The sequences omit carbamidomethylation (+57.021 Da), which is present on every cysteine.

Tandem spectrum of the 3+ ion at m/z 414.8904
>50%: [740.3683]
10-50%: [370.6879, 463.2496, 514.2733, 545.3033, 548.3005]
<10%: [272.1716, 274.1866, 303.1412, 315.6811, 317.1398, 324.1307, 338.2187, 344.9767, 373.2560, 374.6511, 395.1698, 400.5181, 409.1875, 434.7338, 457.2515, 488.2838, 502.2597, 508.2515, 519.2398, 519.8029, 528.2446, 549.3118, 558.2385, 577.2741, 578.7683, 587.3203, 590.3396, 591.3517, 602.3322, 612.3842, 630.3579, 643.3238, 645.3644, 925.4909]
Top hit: FGIGKPEGPNAR
Reliability: almost certain
Lower-ranked matches: none
Modified residues: none
Formula: C55H87N17O16
Theoretical neutral mass: 1241.6517 Da
Share of listed intensity explained: 57%
Bond coverage: 7 of 11
Taxon: Myxococcus xanthus
Order not fixed by the main ion series: G2-I3, P9-R12
Identified fragments: y4 at 457.2515, y5 at 514.2733, y6 at 643.3238, y7 at 740.3683, y7^2+ at 370.6879, y8^2+ at 434.7338, y9 at 925.4909, y9^2+ at 463.2496, y11^2+ at 548.3005
Probably mixed in: DAHALSTGDVVR (3+, m/z 414.21): y2 at 274.1866, b3 at 324.1307, y3 at 373.2560, b4 at 395.1698, y4 at 488.2838, b5 at 508.2515, y5 at 545.3033

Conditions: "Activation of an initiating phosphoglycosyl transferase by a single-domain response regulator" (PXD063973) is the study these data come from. Sample organism: Myxococcus xanthus DK 1622. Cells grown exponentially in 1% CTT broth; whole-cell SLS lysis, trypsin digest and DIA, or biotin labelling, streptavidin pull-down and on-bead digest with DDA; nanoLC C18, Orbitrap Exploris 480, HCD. The sample: strain: DK1622 background; material: cells. Digested with trypsin. These are HCD spectra acquired on Orbitrap Exploris 480.